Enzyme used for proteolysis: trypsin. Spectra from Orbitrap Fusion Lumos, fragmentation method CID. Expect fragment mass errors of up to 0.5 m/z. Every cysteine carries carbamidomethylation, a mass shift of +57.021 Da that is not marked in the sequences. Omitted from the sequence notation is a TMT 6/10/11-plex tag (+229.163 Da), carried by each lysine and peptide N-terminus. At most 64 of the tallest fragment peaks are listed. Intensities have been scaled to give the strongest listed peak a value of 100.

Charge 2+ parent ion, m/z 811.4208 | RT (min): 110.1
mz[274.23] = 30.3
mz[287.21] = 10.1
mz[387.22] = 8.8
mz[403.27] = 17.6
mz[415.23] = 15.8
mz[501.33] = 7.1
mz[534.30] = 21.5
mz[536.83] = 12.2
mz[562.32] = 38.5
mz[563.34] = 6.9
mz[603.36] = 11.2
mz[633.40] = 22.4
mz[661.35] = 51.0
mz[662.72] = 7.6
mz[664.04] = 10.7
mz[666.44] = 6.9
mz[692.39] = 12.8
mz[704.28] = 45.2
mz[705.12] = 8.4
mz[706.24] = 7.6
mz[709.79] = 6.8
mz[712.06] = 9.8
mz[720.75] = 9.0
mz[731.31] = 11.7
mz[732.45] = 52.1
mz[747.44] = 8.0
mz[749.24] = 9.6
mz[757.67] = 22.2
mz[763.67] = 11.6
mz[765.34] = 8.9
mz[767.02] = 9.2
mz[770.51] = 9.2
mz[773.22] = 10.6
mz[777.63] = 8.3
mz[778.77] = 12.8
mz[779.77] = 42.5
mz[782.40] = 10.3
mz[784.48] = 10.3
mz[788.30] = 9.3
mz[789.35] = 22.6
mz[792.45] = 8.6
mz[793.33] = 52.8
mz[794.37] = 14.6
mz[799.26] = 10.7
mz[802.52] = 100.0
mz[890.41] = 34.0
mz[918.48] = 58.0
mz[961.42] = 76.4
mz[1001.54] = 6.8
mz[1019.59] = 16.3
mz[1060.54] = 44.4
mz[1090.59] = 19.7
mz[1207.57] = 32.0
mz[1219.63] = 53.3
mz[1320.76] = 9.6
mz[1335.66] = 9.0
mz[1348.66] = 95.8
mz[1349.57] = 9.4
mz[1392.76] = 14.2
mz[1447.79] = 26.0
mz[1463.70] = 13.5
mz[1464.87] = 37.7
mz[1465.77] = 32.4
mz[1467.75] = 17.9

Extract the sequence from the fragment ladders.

For the precursor at m/z 811.4208 in charge state 2+, the neutral mass is 1620.827 Da.

From the C-terminus, the y series, with water plus one proton (19.018) as its origin:
y2 274.23: +255.21 = maybe R + V; order not shown
y3 403.27: +129.04 = E
y5 603.36: +200.09 = maybe A + E, or L/I + S, or T + V; order not shown
y6 704.28: +100.92 = T
y 890.41: +186.13 = maybe W, or A + D, or E + G, or S + V; order not shown
y 961.42: +71.01 = A
y 1060.54: +99.12 = V
y 1207.57: +147.03 = F
y 1335.66: +128.09 = Q
Whole peptide (MH+) minus the last y ion: 286.17 = G with the terminal +229.16

b ladder as read from the N-terminus, with a proton (1.007) as the base:
b1 287.21: +286.20 = G with the terminal +229.16
b2 415.23: +128.02 = Q
b3 562.32: +147.09 = F
b4 661.35: +99.03 = V
b5 732.45: +71.10 = A
b6 789.35: +56.90 = G
b7 918.48: +129.13 = E
b8 1019.59: +101.11 = T
b9 1090.59: +71.00 = A
b10 1219.63: +129.04 = E
b11 1348.66: +129.03 = E
b12 1447.79: +99.13 = V
Gap between the last b ion and the whole peptide (MH+, less water): 156.03 = R

The spectrum matches GQFVAGETAEEVR, whose calculated mass is 1620.831 Da.

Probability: 0.99
Annotated peaks: 274.23 [y2], 287.21 [b1], 387.22 [a2], 403.27 [y3], 415.23 [b2], 534.30 [a3], 562.32 [b3], 563.34 [b3 isotope], 603.36 [y5], 633.40 [a4], 661.35 [b4], 704.28 [y6], 705.12 [y6 isotope], 732.45 [b5], 789.35 [b6], 802.52 [prec-H2O²⁺], 890.41 [y8], 918.48 [b7], 961.42 [y9], 1001.54 [b8-H2O], 1019.59 [b8], 1060.54 [y10], 1090.59 [b9], 1207.57 [y11], 1219.63 [b10], 1335.66 [y12], 1348.66 [b11], 1349.57 [b11 isotope], 1447.79 [b12]